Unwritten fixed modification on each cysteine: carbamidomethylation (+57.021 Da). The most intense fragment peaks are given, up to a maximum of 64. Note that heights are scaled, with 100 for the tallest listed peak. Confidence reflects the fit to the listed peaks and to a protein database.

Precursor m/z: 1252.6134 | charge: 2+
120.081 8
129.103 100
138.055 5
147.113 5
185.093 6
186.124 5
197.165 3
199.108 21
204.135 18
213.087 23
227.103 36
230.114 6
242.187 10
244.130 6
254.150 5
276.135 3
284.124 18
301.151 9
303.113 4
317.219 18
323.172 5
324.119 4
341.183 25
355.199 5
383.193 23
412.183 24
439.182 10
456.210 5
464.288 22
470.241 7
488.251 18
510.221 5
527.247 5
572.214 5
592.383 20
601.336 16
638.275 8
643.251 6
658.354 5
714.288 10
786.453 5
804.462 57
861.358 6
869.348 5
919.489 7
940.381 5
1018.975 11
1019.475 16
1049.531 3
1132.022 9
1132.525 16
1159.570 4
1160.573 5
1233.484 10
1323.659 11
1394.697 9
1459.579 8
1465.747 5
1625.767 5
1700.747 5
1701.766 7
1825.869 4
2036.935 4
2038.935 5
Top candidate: LKPEPDAQCAAFQEDPDKFLGK, 99%
Formula: C111H170N28O36S | Bond coverage: 13 of 21 | Precursor neutral mass: 2503.212 Da | Order not shown by the fragments: L1-K2, P3-E4, P5-Q8, F12-E14, P16-D17
Fragment assignments:
- 120.081: imm F
- 129.103: y1-H2O+
- 147.113: y1+
- 186.124: y2-H2O+
- 204.135: y2+
- 242.187: b2+
- 284.124: PDA internal
- 303.113: CAA internal
- 317.219: y3+
- 341.183: PDK internal
- 355.199: KPE internal
- 412.183: PDAQ internal
- 439.182: PEPD internal
- 456.210: DPDK internal
- 464.288: y4+
- 488.251: PDKF internal
- 510.221: PEPDA internal
- 572.214: PDAQC internal
- 592.383: y5+
- 601.336: PDKFL internal
- 638.275: PEPDAQ internal
- 643.251: PDAQCA internal
- 658.354: PDKFLG internal
- 786.453: y7-H2O+
- 804.462: y7+
- 919.489: y8+
- 1018.975: y18++
- 1019.475: y18++ isotope
- 1132.022: y20++
- 1132.525: y20++ isotope
- 1159.570: y10-NH3+
- 1160.573: y10-NH3+ isotope
- 1323.659: y11+
- 1394.697: y12+
- 1465.747: y13+
- 1625.767: y14+
- 1700.747: b15+
- 2036.935: y18+

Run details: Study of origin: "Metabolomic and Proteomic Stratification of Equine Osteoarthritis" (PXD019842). Material from Equus caballus was analysed. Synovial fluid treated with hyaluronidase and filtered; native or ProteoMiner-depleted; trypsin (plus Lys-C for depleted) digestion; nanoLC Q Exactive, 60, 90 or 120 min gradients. Digestion: trypsin. The data come from Q Exactive.